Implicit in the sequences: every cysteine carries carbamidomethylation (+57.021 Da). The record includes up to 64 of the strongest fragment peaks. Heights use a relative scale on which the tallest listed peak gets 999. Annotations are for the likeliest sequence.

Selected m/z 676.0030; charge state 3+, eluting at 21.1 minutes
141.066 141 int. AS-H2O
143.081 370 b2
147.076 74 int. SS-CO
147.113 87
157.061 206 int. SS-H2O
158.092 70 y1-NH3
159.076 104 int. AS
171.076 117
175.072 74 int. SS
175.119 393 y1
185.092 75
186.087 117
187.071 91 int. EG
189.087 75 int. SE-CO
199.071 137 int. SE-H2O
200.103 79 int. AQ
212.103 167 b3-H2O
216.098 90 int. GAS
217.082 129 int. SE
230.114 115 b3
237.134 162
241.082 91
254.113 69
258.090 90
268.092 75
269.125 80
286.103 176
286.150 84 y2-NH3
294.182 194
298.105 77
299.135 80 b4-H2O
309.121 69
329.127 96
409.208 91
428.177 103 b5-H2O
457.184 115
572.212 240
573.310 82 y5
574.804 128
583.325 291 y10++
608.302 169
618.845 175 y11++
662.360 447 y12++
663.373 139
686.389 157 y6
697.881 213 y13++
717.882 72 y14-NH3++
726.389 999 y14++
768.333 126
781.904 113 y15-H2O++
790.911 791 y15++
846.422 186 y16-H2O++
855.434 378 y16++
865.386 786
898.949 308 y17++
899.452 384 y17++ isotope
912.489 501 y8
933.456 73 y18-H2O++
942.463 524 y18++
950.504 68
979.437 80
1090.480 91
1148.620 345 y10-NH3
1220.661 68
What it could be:
1) AASSEEGASAPRPELAQAQR	99%
Molecular formula: C82H136N28O32
Calculated monoisotopic mass: 2024.9875 Da
Precursor mass error: -0.2 ppm
Explained intensity: 70%
Bond coverage: 13 of 19
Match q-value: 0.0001
Taxon: Madurella mycetomatis
Residues the ladder does not order: P11-R12, P13-E14, A16-Q19

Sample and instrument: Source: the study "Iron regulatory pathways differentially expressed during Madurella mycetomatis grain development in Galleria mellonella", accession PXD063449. Sample organism: Madurella mycetomatis. Madurella mycetomatis grain formation was studied in a Galleria mellonella larval infection model by transcriptomics. Experimental condition: strain: MM55; material: mycelia; treatment: iron limitation; time: 7 days; medium: iron-deplete yeast nitrogen base with glucose and glutamine, pH 6.5; extract: SDS lysate, FASP tryptic digest. The protease used was trypsin. Instrument = Q Exactive; fragmentation = HCD.